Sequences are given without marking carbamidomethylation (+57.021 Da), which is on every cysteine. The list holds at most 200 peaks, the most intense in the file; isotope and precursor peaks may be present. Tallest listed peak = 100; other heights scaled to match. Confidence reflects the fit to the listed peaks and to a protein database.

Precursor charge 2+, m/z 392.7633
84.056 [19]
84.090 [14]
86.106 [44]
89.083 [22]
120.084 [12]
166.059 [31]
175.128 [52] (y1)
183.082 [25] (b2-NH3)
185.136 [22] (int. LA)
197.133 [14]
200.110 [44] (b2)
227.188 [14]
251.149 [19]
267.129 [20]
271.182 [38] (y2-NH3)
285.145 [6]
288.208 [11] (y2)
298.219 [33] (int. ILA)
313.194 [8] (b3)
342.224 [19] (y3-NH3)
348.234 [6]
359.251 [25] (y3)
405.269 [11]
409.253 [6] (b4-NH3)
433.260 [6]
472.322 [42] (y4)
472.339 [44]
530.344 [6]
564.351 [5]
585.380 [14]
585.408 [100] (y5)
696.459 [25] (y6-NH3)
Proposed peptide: AQILAIR
Chance of being right: 99%
Close rivals: none in contention
PTMs: none
Molecular formula: C35H65N11O9
Calculated mass: 783.4967 Da
Matched intensity: 59%
Observed mass: 783.512 Da

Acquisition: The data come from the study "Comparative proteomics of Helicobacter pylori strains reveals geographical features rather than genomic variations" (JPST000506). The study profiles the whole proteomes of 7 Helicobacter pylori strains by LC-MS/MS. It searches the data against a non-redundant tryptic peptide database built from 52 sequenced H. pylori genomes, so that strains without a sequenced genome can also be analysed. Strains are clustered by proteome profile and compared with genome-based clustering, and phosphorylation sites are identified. The sample: organism: Helicobacter pylori. Cleaved with trypsin.